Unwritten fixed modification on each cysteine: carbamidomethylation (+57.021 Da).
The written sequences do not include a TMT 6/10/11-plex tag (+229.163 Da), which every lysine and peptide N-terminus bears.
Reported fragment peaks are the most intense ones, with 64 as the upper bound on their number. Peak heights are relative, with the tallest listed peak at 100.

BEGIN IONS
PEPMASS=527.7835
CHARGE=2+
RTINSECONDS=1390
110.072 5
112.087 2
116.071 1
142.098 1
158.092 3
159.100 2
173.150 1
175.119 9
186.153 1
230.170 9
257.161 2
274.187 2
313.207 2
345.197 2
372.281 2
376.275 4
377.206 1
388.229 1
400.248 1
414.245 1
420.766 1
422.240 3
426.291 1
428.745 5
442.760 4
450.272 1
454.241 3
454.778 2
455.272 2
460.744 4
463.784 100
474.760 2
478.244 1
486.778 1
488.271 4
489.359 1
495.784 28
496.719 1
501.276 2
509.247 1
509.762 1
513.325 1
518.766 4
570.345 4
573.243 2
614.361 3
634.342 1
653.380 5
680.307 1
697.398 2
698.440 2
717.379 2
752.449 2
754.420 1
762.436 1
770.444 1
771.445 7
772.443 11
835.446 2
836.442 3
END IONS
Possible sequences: {"M(ox)LSGM(ox)VR": "90%"}
Chemical formula: C40[13C]4H80N11[15N]O13S2 | Monoisotopic mass: 1053.5514 Da | Cleavages seen: 5 of 6 | Stretches of unproven order: L2-S3
Labelled peaks: 495.784 [parent-CH4SO^2+] | 175.119 [y1] | 230.170 [intact tag] | 570.345 [b4-CH4SO] | 158.092 [y1-NH3] | 614.361 [y6-CH4SO] | 717.379 [b5-CH4SO] | 274.187 [y2] | 257.161 [y2-NH3] | 501.276 [y5-CH4SO] | 112.087 [imm R-NH3] | 634.342 [b4] | 414.245 [y4-CH4SO] | 478.244 [y4] | 513.325 [b3-CH4SO] | 426.291 [b2-CH4SO] | 377.206 [b1]

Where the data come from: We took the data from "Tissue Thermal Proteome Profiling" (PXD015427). Taxon: Rattus norvegicus. Proteins were cut into peptides with trypsin. Peptides were fragmented with HCD and the spectra were recorded on Q Exactive.